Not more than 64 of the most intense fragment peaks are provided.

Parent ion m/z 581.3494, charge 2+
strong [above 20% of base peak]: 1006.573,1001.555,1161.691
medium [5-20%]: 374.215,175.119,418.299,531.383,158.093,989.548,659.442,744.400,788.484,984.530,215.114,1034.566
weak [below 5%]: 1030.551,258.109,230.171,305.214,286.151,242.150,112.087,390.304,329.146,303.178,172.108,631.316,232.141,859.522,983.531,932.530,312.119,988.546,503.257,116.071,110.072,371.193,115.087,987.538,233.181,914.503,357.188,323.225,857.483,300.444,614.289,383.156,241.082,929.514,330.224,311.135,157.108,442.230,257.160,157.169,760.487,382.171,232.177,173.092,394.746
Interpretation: (tmtpro)-LIQEAAGR [0.99]
PTMs: a TMTpro tag on the N-terminus | Mass error: +0.4 ppm | Share of listed intensity explained: 40% | Cleavages seen: 7 of 7 | Taxon: Homo sapiens | Precursor neutral mass: 1160.684 Da
Peaks accounted for:
112.09 imm. R-NH3
157.11 y1-H2O+
158.09 y1-NH3+
175.12 y1+
215.11 y2-NH3+
232.14 y2+
286.15 y3-NH3+
303.18 y3+
305.21 whole tag
311.14 int(QEA-H2O)
329.15 int(QEA)
357.19 y4-NH3+
371.19 int(IQE)
374.22 y4+
390.30 a1+
418.30 b1+
442.23 int(IQEA)
503.26 y5+
531.38 b2+
614.29 y6-NH3+
631.32 y6+
659.44 b3+
744.40 y7+
760.49 a4+
788.48 b4+
859.52 b5+
1161.69 p+

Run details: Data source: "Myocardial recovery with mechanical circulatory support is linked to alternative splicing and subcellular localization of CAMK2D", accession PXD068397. The sample analysed here came from Homo sapiens. Proteins were subjected to digestion with trypsin. Acquisition was done on Q Exactive HF-X. Fragments with a clear isotope pattern were recalculated as singly charged ions.